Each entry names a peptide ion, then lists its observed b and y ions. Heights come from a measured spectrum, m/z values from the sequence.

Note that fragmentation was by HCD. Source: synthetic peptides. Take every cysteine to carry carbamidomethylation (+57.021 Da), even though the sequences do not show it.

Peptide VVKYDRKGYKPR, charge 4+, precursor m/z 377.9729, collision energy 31
```
(175.119 700) (y1+)
(199.144 200) (b2+)
(272.172 1500) (y2+)
(302.187 100) (y7+++)
(310.679 100) (y5++)
(394.884 500) (y9+++)
(437.582 3000) (y10+++)
(452.777 1200) (y7++)
(470.605 1700) (y11+++)
(510.291 1400) (y8++)
(591.823 10000) (y9++)
(620.352 300) (y5+)
(655.870 2300) (y10++)
(748.446 200) (y6+)
```

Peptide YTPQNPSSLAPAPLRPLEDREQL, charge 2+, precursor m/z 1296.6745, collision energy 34
```
(545.304 10000) (y4+)
(660.331 3501) (y5+)
(767.423 1300) (y13++)
(802.941 1100) (y14++)
(859.483 800) (y15++)
(902.999 700) (y16++)
(988.473 500) (b9+)
(995.042 3301) (y18++)
(999.511 2400) (y8+)
(1052.063 1100) (y19++)
(1102.577 900) (b20++)
(1164.619 6099) (y21++)
(1167.098 1899) (b21++)
(1231.127 1300) (b22++)
(1533.838 900) (y13+)
(1933.018 900) (b18+)
```

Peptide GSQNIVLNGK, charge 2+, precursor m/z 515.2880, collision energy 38
```
(145.061 1100) (b2+)
(147.113 10000) (y1+)
(204.134 6099) (y2+)
(273.119 1000) (b3+)
(318.177 8398) (y3+)
(431.261 7202) (y4+)
(530.330 6899) (y5+)
(643.414 2100) (y6+)
(757.457 2100) (y7+)
```

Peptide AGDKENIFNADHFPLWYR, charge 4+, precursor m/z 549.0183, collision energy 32
```
(129.066 300) (b2+)
(175.119 1300) (y1+)
(338.182 900) (y2+)
(367.703 400) (y5++)
(372.188 400) (b4+)
(501.230 700) (b5+)
(509.767 1100) (y7++)
(524.262 1899) (y3+)
(567.280 400) (y8++)
(602.799 800) (y9++)
(615.273 5698) (b6+)
(637.346 300) (y4+)
(656.799 400) (b12++)
(659.820 3899) (y10++)
(708.010 300) (y17+++)
(728.357 4299) (b7+)
(733.354 3101) (y11++)
(734.398 10000) (y5+)
(881.467 3101) (y6+)
(1018.526 1100) (y7+)
(1133.553 300) (y8+)
```

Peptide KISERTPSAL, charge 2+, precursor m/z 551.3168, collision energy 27
```
(132.102 300) (y1+)
(203.139 400) (y2+)
(242.186 900) (b2+)
(387.224 600) (y4+)
(450.251 700) (b8++)
(485.769 2600) (b9++)
(487.269 200) (y9++)
(488.271 200) (y5+)
(614.362 200) (b5+)
(644.373 500) (y6+)
(715.410 600) (b6+)
(773.415 400) (y7+)
(860.447 10000) (y8+)
(899.495 200) (b8+)
(973.531 4500) (y9+)
```

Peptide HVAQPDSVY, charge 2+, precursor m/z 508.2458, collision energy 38
```
(182.081 6201) (y1+)
(218.619 200) (b4++)
(237.135 6099) (b2+)
(281.150 500) (y2+)
(308.172 2500) (b3+)
(324.659 100) (b6++)
(368.175 400) (b7++)
(436.230 10000) (b4+)
(533.283 100) (b5+)
(580.261 200) (y5+)
(648.310 1300) (b6+)
(735.342 2100) (b7+)
(834.410 200) (b8+)
```

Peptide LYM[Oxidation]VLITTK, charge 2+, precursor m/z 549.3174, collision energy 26
```
(147.113 400) (y1+)
(248.160 600) (y2+)
(277.155 3101) (b2+)
(349.208 2200) (y3+)
(411.244 1400) (y7++)
(424.190 1700) (b3+)
(462.292 1801) (y4+)
(492.775 3799) (y8++)
(523.258 900) (b4+)
(575.376 2500) (y5+)
(636.343 800) (b5+)
(674.445 4800) (y6+)
(749.427 300) (b6+)
(821.480 10000) (y7+)
(984.543 2000) (y8+)
```

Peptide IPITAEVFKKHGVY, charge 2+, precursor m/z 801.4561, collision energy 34
```
(182.081 800) (y1+)
(211.144 10000) (b2+)
(281.150 200) (y2+)
(324.228 900) (b3+)
(338.171 100) (y3+)
(425.276 1100) (b4+)
(475.230 3899) (y4+)
(489.282 200) (y8++)
(496.313 300) (b5+)
(553.803 200) (y9++)
(589.322 300) (y10++)
(603.325 2300) (y5+)
(625.356 700) (b6+)
(639.846 1300) (y11++)
(696.388 300) (y12++)
(710.919 300) (b13++)
(724.424 300) (b7+)
(731.420 1200) (y6+)
(744.914 2100) (y13++)
(878.488 1600) (y7+)
(977.557 1100) (y8+)
(1106.599 800) (y9+)
(1177.636 900) (y10+)
(1278.684 1500) (y11+)
(1391.768 700) (y12+)
(1488.821 200) (y13+)
```

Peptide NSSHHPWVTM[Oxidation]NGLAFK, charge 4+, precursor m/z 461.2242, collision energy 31
```
(147.113 5298) (y1+)
(183.113 700) (y3++)
(202.082 900) (b2+)
(282.120 200) (b5++)
(294.181 5298) (y2+)
(349.498 200) (b9+++)
(365.218 10000) (y3+)
(398.510 200) (b10+++)
(423.686 2200) (b7++)
(426.173 500) (b4+)
(436.524 200) (b11+++)
(455.532 500) (b12+++)
(473.220 2800) (b8++)
(478.302 3201) (y4+)
(523.744 2900) (b9++)
(535.324 2100) (y5+)
(563.232 2800) (b5+)
(597.261 2600) (b10++)
(649.367 1200) (y6+)
(654.283 200) (b11++)
(682.794 1200) (b12++)
(739.336 200) (b13++)
(846.364 700) (b7+)
(945.433 1000) (b8+)
(1046.480 200) (b9+)
```

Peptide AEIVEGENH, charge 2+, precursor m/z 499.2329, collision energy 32
```
(156.077 2800) (y1+)
(201.087 10000) (b2+)
(270.120 3000) (y2+)
(314.171 3301) (b3+)
(399.162 400) (y3+)
(413.239 400) (b4+)
(456.184 4299) (y4+)
(585.226 6001) (y5+)
(684.295 7100) (y6+)
(797.379 3301) (y7+)
```

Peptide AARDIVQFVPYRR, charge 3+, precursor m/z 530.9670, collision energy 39
```
(143.081 800) (b2+)
(166.114 200) (y2++)
(175.119 10000) (y1+)
(207.608 200) (b4++)
(264.150 300) (b5++)
(296.172 5200) (y4++)
(299.183 600) (b3+)
(313.685 900) (b6++)
(331.220 200) (y2+)
(345.706 1000) (y5++)
(377.714 1300) (b7++)
(414.210 2300) (b4+)
(419.240 500) (y6++)
(451.248 300) (b8++)
(483.269 700) (y7++)
(494.283 400) (y3+)
(527.294 3799) (b5+)
(532.804 1000) (y8++)
(549.309 1100) (b10++)
(589.346 3501) (y9++)
(591.336 6602) (y4+)
(626.362 5298) (b6+)
(646.859 1500) (y10++)
(690.405 600) (y5+)
(708.891 300) (b12++)
(754.421 5200) (b7+)
(837.473 400) (y6+)
(901.489 2200) (b8+)
(965.532 200) (y7+)
(1000.557 400) (b9+)
```